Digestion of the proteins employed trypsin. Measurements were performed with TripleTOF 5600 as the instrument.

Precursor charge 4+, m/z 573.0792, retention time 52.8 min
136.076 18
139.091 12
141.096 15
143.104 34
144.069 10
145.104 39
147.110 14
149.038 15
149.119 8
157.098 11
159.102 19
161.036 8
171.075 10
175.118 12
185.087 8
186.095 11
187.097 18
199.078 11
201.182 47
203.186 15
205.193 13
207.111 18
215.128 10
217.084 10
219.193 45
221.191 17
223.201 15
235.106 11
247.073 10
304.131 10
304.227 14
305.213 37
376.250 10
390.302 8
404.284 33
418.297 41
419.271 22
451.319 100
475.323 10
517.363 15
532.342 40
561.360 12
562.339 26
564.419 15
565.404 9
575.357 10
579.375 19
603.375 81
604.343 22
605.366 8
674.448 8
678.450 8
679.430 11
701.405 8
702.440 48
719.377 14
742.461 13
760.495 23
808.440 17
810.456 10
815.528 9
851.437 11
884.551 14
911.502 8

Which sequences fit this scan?
(itraq8)-LGGAVLSFSEATSSVQK(itraq8) - 99%

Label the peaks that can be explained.
451.319 y1; 603.375 b4; 702.440 b5; 418.297 b1; 532.342 b3; 305.213 intact tag; 562.339 y2-NH3; 579.375 y2; 884.551 b7-H2O; 475.323 b2; 815.528 b6; 390.302 a1; 678.450 y3; 674.448 a5